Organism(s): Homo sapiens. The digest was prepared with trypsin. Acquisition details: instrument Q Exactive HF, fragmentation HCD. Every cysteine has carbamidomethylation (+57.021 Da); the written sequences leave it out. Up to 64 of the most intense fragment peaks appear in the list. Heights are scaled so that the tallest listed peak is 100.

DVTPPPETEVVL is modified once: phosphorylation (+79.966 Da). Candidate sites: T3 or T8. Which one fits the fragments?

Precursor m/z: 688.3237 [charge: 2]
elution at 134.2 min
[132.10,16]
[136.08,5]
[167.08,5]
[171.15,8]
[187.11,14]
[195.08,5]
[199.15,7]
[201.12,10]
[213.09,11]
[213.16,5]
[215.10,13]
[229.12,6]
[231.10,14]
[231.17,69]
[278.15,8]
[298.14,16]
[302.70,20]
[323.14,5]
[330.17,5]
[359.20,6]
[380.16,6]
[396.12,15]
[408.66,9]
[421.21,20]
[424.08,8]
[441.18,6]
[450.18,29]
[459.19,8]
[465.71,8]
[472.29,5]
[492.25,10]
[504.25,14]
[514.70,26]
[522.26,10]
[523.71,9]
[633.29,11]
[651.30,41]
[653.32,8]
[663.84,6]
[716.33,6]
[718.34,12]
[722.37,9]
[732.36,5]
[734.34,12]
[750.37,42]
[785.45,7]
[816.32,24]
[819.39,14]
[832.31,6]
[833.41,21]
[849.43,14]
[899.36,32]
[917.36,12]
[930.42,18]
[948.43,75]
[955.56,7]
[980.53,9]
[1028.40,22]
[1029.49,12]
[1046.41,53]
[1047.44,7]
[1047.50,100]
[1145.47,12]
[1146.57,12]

The site is T3: DVT[+79.9663]PPPETEVVL. Modification at T3 explains b3 at 396.12, b7 at 816.32 and y9 at 980.53; modification at T8 does not.

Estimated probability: 0.99
Fragment ions: 132.10 y1, 171.15 int. VV-CO, 187.11 a2, 199.15 int. VV, 201.12 int. EV-CO, 213.09 int. ET-H2O, 213.16 y2-H2O, 215.10 b2, 229.12 int. EV, 231.10 int. ET, 231.17 y2, 298.14 b3-H3PO4, 330.17 int. TEV, 396.12 b3, 421.21 int. PPPE, 492.25 b5-H3PO4, 522.26 int. PPPET, 651.30 int. PPPETE, 653.32 int. PPETEV, 718.34 b7-H3PO4, 816.32 b7, 819.39 b8-H3PO4, 899.36 b8-H2O, 917.36 b8, 948.43 b9-H3PO4, 980.53 y9, 1028.40 b9-H2O, 1046.41 b9, 1047.50 b10-H3PO4, 1145.47 b10, 1146.57 b11-H3PO4